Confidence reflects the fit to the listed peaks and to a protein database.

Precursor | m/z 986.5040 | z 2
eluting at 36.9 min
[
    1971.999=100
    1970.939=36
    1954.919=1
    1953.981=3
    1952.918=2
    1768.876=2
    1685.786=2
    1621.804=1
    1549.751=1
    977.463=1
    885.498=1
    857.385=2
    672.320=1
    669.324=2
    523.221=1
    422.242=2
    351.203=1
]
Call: GEKVEETQWHNLVAFGK
Confidence: fairly high, 90%
Alternatives: -
Molecular formula: C89H134N24O27
Monoisotopic mass: 1970.9850 Da
Backbone bonds with an ion: 5 of 16
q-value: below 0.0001
Source protein: Single-stranded DNA-binding protein (ssb, A0A3M7TI54)
Protein positions: 44-60
Protein's organism: Chryseobacterium nematophagum
Ions assigned:
p: 1971.999
y4: 422.242
b15: 1768.876
b6: 672.320
y8: 885.498
b14: 1621.804
y3: 351.203

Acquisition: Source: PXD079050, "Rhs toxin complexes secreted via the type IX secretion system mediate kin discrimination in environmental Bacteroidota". The sample is from Chryseobacterium nematophagum. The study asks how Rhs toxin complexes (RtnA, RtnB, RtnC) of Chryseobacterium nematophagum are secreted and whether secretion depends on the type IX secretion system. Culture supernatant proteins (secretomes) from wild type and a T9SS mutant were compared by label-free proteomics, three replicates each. Recorded for this sample: material: culture supernatant (secreted proteins); time: overnight culture; extract: TCA precipitation. Proteins were proteolysed with trypsin. Which instrument? timsTOF HT.